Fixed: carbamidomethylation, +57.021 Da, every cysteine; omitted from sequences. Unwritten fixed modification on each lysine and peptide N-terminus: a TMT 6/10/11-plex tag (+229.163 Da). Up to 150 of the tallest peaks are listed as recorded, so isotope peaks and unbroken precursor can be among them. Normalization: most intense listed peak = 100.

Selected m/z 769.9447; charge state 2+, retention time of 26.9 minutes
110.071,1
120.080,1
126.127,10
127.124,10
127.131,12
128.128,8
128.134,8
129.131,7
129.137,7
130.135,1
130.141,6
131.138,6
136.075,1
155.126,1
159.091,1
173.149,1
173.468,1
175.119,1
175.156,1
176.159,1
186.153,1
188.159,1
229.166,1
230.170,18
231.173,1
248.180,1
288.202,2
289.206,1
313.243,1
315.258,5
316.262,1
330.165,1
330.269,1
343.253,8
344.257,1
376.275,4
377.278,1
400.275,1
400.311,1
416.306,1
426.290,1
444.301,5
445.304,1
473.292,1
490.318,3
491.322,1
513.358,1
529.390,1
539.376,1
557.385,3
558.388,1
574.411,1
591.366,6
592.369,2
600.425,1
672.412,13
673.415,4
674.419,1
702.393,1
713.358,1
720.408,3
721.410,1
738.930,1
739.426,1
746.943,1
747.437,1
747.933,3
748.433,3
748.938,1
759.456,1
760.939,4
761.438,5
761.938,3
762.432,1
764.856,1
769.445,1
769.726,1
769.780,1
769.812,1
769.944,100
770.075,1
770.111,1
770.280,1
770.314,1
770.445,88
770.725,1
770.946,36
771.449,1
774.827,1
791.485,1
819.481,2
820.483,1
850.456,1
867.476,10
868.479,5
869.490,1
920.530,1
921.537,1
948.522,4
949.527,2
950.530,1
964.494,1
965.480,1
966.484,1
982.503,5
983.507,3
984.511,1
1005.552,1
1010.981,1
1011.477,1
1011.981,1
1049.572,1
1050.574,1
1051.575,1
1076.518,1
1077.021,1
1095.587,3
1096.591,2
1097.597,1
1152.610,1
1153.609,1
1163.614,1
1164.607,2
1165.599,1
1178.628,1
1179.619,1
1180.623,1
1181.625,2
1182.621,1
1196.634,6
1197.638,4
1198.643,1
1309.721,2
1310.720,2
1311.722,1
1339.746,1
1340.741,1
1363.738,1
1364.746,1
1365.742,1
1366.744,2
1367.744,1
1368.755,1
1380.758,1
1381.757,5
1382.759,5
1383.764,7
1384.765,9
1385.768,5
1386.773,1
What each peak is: y1 +K = 376.28, y2 +N = 490.32, y3 +T = 591.37, y4 +E = 720.41, y5 +F = 867.48, y6 +D = 982.50, y7 +L = 1095.59, y8 +T = 1196.63, b1 +L = 343.25, b2 +T = 444.30, b3 +L = 557.39, b4 +D = 672.41, b5 +F = 819.48, b6 +E = 948.52, b7 +T = 1049.57, b8 +N = 1163.61, y2-NH3 = 473.29, y4-H2O = 702.39, y5-NH3 = 850.46, y6-H2O = 964.49, y6-NH3 = 965.48, y8-H2O = 1178.63, b2-H2O = 426.29, b3-H2O = 539.38, a1 = 315.26, a2 = 416.31, a3 = 529.39, a5 = 791.49, a6 = 920.53, p-H2O²⁺ = 760.94, p-NH3²⁺ = 761.44, p²⁺ = 769.94, TLD internal = 330.17, imm F = 120.08, whole tag = 230.17, reporter = 126.13, reporter = 127.12, reporter = 127.13, reporter = 128.13, reporter = 128.13, reporter = 129.13, reporter = 129.14, reporter = 130.14, reporter = 130.14, reporter = 131.14, whole tag+i = 231.17, a1+i = 316.26, b1+i = 344.26, y1+i = 377.28, b2+i = 445.30, y2+i = 491.32, b3+i = 558.39, y3+i = 592.37, b4+i = 673.42, b4+2i = 674.42, y4+i = 721.41, p-NH3²⁺+i = 761.94, b5+i = 820.48, y5+i = 868.48, y5+2i = 869.49, a6+i = 921.54, b6+i = 949.53, b6+2i = 950.53, y6-NH3+i = 966.48, y6+i = 983.51, y6+2i = 984.51, b7+i = 1050.57, b7+2i = 1051.58, y7+i = 1096.59, y7+2i = 1097.60, y8+i = 1197.64, y8+2i = 1198.64
Top candidate: LTLDFETNK - 99%
Elemental formula: C64[13C]8H117N13[15N]2O21; Theoretical neutral mass: 1537.8758 Da; Mass error: -0.6 ppm; Cleavages seen: 8 of 8; Protein's organism: Chaetomium thermophilum; Order taken from the database: none

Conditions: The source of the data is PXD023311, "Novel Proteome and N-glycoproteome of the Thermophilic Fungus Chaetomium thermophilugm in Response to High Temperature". The sample was taken from Thermochaetoides thermophila. Sample details: strain: CGMCC 3.17990; material: mycelium; medium: CCM medium; time: 3 days growth; temperature: 30, 50 and 55 °C mixed in one TMT set; fraction: 4. The protease used was trypsin. Tandem mass spectra were obtained on Q Exactive Plus by means of HCD fragmentation.